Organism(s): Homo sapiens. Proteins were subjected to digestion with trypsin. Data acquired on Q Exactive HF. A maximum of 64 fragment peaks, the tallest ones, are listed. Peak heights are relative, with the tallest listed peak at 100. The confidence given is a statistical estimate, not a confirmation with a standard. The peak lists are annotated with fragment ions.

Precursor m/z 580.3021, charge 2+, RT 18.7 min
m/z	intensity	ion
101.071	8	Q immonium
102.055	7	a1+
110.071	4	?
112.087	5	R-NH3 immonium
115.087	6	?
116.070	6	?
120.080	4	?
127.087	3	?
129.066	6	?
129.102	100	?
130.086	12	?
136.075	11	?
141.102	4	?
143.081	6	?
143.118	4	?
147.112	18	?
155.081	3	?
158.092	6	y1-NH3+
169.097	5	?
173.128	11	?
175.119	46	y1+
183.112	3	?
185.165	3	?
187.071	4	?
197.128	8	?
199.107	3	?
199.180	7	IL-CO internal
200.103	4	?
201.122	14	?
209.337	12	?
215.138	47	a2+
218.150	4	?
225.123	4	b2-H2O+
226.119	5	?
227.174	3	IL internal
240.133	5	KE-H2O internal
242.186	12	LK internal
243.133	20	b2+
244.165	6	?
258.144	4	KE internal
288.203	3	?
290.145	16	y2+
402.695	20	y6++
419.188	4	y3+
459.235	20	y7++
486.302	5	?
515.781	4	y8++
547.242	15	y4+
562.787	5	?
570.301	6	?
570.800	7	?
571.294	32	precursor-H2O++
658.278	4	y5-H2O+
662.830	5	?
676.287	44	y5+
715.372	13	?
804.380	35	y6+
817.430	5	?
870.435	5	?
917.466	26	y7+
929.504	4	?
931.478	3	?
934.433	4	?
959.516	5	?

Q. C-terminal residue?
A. Arginine [R].

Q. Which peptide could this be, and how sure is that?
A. EILKEQEN[Deamidated]R (confidence 0.99)

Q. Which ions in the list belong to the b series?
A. b2.

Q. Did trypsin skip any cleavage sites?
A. 1; cleavage was missed after K4.